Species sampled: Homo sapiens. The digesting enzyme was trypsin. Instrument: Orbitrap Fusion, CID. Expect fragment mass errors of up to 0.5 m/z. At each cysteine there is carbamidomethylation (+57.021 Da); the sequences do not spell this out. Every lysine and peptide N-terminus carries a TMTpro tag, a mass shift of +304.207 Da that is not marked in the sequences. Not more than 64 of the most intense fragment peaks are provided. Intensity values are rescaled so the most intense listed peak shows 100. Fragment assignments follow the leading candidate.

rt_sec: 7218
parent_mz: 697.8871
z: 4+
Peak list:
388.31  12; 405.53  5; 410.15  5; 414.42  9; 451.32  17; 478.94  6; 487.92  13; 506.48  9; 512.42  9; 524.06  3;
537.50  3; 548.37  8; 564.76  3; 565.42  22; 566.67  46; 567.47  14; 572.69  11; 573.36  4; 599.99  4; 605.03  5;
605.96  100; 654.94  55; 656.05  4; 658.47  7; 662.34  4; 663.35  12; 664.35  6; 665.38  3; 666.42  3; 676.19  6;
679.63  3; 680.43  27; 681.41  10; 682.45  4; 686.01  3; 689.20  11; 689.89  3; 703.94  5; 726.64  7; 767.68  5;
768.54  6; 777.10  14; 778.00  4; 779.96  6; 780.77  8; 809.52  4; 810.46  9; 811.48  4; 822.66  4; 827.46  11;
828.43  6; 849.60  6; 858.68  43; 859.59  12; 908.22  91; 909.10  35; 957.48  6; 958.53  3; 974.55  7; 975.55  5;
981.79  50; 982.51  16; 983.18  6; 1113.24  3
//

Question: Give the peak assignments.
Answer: y_1 +K (451.32), y_2 +N (565.42), y_3 +D (680.43), y_4 +F (827.46), y_4++ (414.42), y_5 +F (974.55), y_5++ (487.92), b_7++ (726.64), b_8++ +T (777.10), b_9++ +Y (858.68), b_10++ +V (908.22), b_11++ +F (981.79), y_2-NH3 (548.37), y_3-NH3 (663.35), y_4-H2O (809.52), y_4-NH3 (810.46), y_5-NH3 (957.48), a_2 (822.66), y_3-NH3 isotope (664.35), y_3 isotope (681.41), y_4-NH3 isotope (811.48), y_4 isotope (828.43), y_5-NH3 isotope (958.53), y_5 isotope (975.55)

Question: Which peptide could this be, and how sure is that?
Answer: KIQDEQTTYVFFDNK (confident)

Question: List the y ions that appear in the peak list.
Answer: y1, y2, y3, y4 and y5.